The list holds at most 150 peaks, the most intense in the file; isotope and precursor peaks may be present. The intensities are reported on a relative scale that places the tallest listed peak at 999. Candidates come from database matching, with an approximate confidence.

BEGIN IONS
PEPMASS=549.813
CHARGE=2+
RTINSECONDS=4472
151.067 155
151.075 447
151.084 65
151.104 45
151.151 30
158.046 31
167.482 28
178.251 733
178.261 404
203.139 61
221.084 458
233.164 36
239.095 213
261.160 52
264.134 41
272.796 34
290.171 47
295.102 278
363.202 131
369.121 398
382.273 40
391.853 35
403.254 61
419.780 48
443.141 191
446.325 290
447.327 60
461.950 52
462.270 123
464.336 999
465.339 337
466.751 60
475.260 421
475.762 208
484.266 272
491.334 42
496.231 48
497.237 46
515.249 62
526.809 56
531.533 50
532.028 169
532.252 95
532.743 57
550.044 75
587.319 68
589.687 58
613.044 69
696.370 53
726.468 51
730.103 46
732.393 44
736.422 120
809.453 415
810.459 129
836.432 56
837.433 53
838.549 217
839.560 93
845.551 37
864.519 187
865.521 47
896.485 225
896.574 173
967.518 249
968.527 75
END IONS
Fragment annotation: 203.139: y(2) +AL, 290.171: y(3) +S, 403.254: y(4) +L, 736.422: y(7) +VSF, 864.519: y(8) +K, 363.202: b(3) +SFK, 462.270: b(4) +V, 696.370: b(6) +SF, 809.453: b(7) +L, 896.485: b(8) +S, 967.518: b(9) +A, 484.266: b(9)++, 475.260: b(9)-H2O++, 475.762: b(9)-H2O++ isotope, 810.459: b(7) isotope, 865.521: y(8) isotope, 968.527: b(9) isotope
Sequence: SFKVSFLSAL, very strong
Bond coverage: 7 of 9
Taxon: Homo sapiens
Measured neutral mass: 1097.611 Da

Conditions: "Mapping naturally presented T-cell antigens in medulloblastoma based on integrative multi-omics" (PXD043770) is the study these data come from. The specimen is from Homo sapiens. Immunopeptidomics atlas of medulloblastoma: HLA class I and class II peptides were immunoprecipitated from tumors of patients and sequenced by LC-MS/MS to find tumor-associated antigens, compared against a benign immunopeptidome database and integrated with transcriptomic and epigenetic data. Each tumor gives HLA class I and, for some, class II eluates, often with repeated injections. Sample details: material: brain tumor tissue; clinical group: medulloblastoma; extract: HLA class I immunoprecipitation (W6/32). No protease step here; the peptides were measured undigested. Spectra from Orbitrap Fusion Lumos, fragmentation method CID.